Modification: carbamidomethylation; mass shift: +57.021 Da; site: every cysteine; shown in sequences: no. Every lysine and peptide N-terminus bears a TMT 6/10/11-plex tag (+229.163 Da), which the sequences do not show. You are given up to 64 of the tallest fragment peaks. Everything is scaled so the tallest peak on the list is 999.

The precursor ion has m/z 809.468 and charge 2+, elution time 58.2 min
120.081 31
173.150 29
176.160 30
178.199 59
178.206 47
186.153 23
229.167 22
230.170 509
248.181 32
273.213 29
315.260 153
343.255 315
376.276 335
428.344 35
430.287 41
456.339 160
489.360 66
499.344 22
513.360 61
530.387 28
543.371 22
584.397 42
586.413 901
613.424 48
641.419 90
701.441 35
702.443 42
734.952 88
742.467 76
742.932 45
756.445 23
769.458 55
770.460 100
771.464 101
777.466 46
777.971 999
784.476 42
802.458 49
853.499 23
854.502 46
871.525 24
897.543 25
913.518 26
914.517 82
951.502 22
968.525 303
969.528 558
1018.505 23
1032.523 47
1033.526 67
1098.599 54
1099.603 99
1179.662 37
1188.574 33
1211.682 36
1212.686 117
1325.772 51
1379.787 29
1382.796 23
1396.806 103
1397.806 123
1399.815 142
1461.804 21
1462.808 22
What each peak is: intact tag at 230.170; a1 at 315.260; b1 at 343.255; y1 at 376.276; a2 at 428.344; b2 at 456.339; y2 at 489.360; b3 at 513.360; y3 at 586.413; a4 at 613.424; b4 at 641.419; y4 at 701.441; a5 at 742.467; b5 at 770.460; b5 13C at 771.464; p-64^2 at 777.466; y5-64 at 784.476; b6-64 at 853.499; y6-64 at 913.518; b7-64 at 968.525; b7 at 1032.523; y8-64 at 1098.599; y9-64 at 1211.682
Peptide call: LLGQEM[Oxidation]DPLK
Confidence in the match: 0.99
Runners-up: -
Molecular formula: C66[13C]8H126N14[15N]2O21S; Theoretical neutral mass: 1616.9213 Da; Intensity explained: 51%; Cleavages seen: 9 of 9; Protein: Kynurenine--oxoglutarate transaminase 1 (Kyat1, Q8BTY1); Residues: 83-92; Order not fixed by the main ion series: none

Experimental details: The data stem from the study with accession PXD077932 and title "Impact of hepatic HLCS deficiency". Species sampled: Mus musculus. Sample conditions: run type: fraction series; material: liver; genotype: Hlcs floxed; time: 24 h fasted; tmt mix: eGFP-injected control and iCre-injected Hlcs liver knockout; fraction: 6. The digest was prepared with trypsin. The peptide ions were fragmented by HCD; the mass spectrometer was Orbitrap Fusion Lumos.